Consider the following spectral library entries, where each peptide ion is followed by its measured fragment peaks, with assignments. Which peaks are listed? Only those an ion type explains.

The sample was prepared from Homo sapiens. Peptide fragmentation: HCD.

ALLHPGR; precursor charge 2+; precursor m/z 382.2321
110.072; 24 imm H
155.082; 1 internal PG
157.134; 36 a2
158.093; 1 y1-NH3
175.120; 20 y1
185.129; 24 b2
199.181; 3 internal LL-CO
223.156; 7 internal LH-CO
227.176; 1 internal LL
232.140; 4 y2
233.630; 26 y4²⁺
235.120; 4 internal HP
251.151; 22 internal LH
290.173; 8 y5²⁺
311.182; 3 y3-H2O
312.166; 12 y3-NH3
329.194; 100 y3
346.716; 4 y6²⁺
364.236; 1 internal LLH
407.275; 6 a4
435.273; 2 b4
448.243; 6 y4-H2O
466.253; 43 y4
579.337; 43 y5
692.422; 3 y6
Probability correct: 99%

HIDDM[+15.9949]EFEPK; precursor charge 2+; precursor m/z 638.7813
110.072; 62 imm H
120.081; 12 imm F
129.103; 28 y1-H2O
130.087; 10 y1-NH3
147.113; 22 y1
223.156; 79 a2
226.156; 19 y2-H2O
244.166; 100 y2
251.151; 45 b2
348.165; 3 b3-H2O
355.199; 13 y3-H2O
366.178; 6 b3
373.208; 3 y3
481.204; 14 b4
520.275; 8 y4
606.782; 66 prec-CH4SO²⁺
628.239; 3 b5
649.316; 2 y5
693.285; 7 b6-CH4SO
729.287; 2 a6
732.358; 5 y6-CH4SO
757.282; 18 b6
796.351; 8 y6
840.353; 6 b7-CH4SO
876.354; 2 a7
904.349; 13 b7
911.384; 5 y7
962.413; 45 y8-CH4SO
969.399; 27 b8-CH4SO
1005.393; 6 a8
1026.411; 40 y8
1033.398; 34 b8
1075.500; 17 y9-CH4SO
1139.502; 19 y9
Probability correct: 99%

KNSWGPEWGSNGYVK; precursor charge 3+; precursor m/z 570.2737
127.088; 5 internal GP-CO
129.103; 18 y1-H2O
130.087; 7 y1-NH3
136.077; 11 imm Y
147.114; 12 y1
155.082; 7 internal GP
159.093; 100 imm W
174.088; 6 internal NS-CO
199.109; 7 internal PE-CO
202.084; 6 internal NS
226.120; 4 b2-NH3
227.104; 18 internal PE
243.147; 5 b2
246.184; 11 y2
259.104; 3 internal GSN
284.127; 12 internal GPE
316.129; 5 internal GSNG
330.179; 2 b3
335.137; 5 internal NGY
388.164; 3 internal NSW
413.185; 3 internal PEW
447.213; 4 y8-NH3²⁺
466.270; 10 y4
470.205; 8 internal WGPE
499.231; 3 b4-NH3
516.260; 5 b4
545.287; 4 a5
555.274; 6 b5-H2O
556.257; 9 b5-NH3
573.283; 44 b5
580.314; 12 y5
667.348; 19 y6
706.356; 6 y7-H2O
707.349; 5 y7-NH3
724.367; 78 y7
771.384; 4 a7
781.365; 6 b7-H2O
782.356; 7 b7-NH3
799.378; 40 b7
892.435; 4 y8-H2O
910.448; 32 y8
1021.473; 9 y9-H2O
Probability correct: 99%

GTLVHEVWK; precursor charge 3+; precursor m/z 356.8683
110.072; 30 imm H
129.103; 28 y1-H2O
130.087; 20 y1-NH3
131.082; 31 a2
141.066; 4 b2-H2O
147.113; 22 y1
159.077; 19 b2
159.092; 29 imm W
185.166; 37 internal LV-CO
213.160; 5 internal LV
237.135; 19 internal VH
245.643; 5 b5-H2O²⁺
249.099; 6 internal HE-H2O
254.152; 4 b3-H2O
267.108; 19 internal HE
316.166; 4 y2-NH3
333.191; 21 y2
348.167; 16 internal VHE-H2O
349.686; 100 y5²⁺
350.222; 8 internal LVH
350.863; 11 prec-H2O³⁺
351.198; 12 prec-H2O³⁺ M+1
366.179; 34 internal VHE
399.221; 40 y6²⁺
432.262; 19 y3
455.761; 21 y7²⁺
465.247; 5 internal VHEV
479.265; 12 internal LVHE
543.294; 11 y4-H2O
552.260; 10 internal HEVW
561.307; 30 y4
619.323; 5 b6-H2O
698.365; 43 y5
797.435; 6 y6
Probability correct: 99%

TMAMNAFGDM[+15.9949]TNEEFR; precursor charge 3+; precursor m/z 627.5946
120.082; 100 imm F
158.093; 6 y1-NH3
175.091; 7 internal MA-CO
175.121; 22 y1
186.090; 9 internal NA
203.087; 9 internal MA
205.102; 78 a2
233.097; 48 b2
246.094; 6 internal MN
304.134; 36 b3
317.130; 22 internal AMN
322.190; 32 y2
451.234; 30 y3
580.275; 37 y4
603.230; 8 b6-NH3
694.323; 45 y5
795.365; 51 y6
1050.456; 34 y9-CH4SO
1114.459; 23 y9
Probability correct: 99%